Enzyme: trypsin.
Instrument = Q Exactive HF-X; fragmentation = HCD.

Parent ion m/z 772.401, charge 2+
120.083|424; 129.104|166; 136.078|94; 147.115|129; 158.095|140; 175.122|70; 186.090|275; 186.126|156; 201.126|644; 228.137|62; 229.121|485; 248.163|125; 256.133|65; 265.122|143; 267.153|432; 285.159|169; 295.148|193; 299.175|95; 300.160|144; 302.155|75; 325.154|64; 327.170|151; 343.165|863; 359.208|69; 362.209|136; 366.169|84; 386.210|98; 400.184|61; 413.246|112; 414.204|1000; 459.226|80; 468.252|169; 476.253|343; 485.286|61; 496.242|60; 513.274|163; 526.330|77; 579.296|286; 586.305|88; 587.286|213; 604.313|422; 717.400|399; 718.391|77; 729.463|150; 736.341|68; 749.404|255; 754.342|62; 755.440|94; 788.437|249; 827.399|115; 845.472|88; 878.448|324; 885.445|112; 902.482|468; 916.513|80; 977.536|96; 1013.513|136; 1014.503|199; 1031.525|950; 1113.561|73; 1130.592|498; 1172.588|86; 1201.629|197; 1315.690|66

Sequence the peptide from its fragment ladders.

The uncharged mass of the precursor at m/z 772.401 (2+) is 1542.787 Da.

y ladder as read from the C-terminus, with water plus a proton (19.018) as the base:
y1 147.115: +128.097 = K
y2 248.163: +101.048 = T
y3 362.209: +114.046 = N
y4 476.253: +114.044 = N
y5 604.313: +128.060 = Q
y6 717.400: +113.087 = L/I
y7 788.437: +71.037 = A
y8 902.482: +114.045 = N
y9 1031.525: +129.043 = E
y10 1130.592: +99.067 = V
y11 1201.629: +71.037 = A
y12 1315.690: +114.061 = N
From the end of the y ladder to the whole peptide (MH+): 228.10 = a gap, perhaps D + L/I, or E + V, or M + P, or N + N

b ions in order from the N-terminus, measured from a proton (1.007):
b2 229.121: +228.114 = a gap, perhaps D + L/I, or E + V
b3 343.165: +114.044 = N
b4 414.204: +71.039 = A
b5 513.274: +99.070 = V
b ion 827.399: +314.125 = a gap, perhaps Q + W

So far the sequence reads [gap 228.114]NAVENALQNNTK, with masses in place of the unread parts. I and L are not distinguished.

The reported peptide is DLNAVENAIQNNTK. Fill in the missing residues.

DL accounts for the 228.114 gap (calc. 228.111).
Peptide mass: 1542.764 Da (calculated).

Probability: 0.99
Peak assignments: 129.104: y1-H2O | 147.115: y1 | 158.095: int(NA-CO) | 186.090: int(NA) | 201.126: a2 | 228.137: int(LN) | 229.121: b2 | 248.163: y2 | 285.159: int(NAV) | 299.175: int(LNA) | 300.160: int(AVE) | 325.154: b3-H2O | 343.165: b3 | 362.209: y3 | 386.210: y7-NH3 2+ | 414.204: b4 | 459.226: y4-NH3 | 476.253: y4 | 496.242: b5-NH3 | 513.274: b5 | 586.305: y5-H2O | 587.286: y5-NH3 | 604.313: y5 | 717.400: y6 | 788.437: y7 | 827.399: b8 | 902.482: y8 | 1013.513: y9-H2O | 1014.503: y9-NH3 | 1031.525: y9 | 1113.561: y10-NH3 | 1130.592: y10 | 1201.629: y11 | 1315.690: y12